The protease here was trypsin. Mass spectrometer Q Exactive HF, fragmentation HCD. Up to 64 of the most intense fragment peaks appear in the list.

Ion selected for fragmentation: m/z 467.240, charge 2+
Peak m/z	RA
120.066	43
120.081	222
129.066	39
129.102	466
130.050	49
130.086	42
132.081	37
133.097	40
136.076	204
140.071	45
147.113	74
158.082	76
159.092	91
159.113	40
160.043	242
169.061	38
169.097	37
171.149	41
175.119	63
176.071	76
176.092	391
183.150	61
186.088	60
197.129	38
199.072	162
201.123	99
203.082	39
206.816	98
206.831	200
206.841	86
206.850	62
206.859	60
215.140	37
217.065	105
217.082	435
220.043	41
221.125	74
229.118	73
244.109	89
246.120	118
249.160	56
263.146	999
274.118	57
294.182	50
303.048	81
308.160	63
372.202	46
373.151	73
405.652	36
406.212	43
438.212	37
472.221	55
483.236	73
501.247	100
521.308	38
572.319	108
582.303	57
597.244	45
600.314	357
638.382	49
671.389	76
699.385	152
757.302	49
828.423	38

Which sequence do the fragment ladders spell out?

Neutral precursor mass: 932.465 Da, from m/z 467.240 at charge 2+.

Starting from a proton (1.007), the b series reads from the N-terminus:
b ion 372.202: +371.195 = an open gap
b ion 501.247: +129.045 = E
b ion 600.314: +99.067 = V
b ion 699.385: +99.071 = V
b ion 828.423: +129.038 = E
Subtract the last b ion from the whole peptide (MH+, less water): 87.04 = S

Reading, N- to C-terminus: [gap 371.195]EVVES (unresolved stretches are given as masses).

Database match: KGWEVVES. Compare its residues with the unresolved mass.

The gap of 371.195 is KGW, calculated 371.196.
Calculated mass 932.460 Da; observed 932.465 Da.

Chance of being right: 95%
Fragment assignments: 217.08 is y2-H2O | 600.31 is b5 | 699.39 is b6 | 572.32 is a5 | 501.25 is b4 | 159.09 is imm. W | 671.39 is a6 | 483.24 is b4-H2O | 582.30 is b5-H2O | 372.20 is b3 | 828.42 is b7 | 169.10 is b2-NH3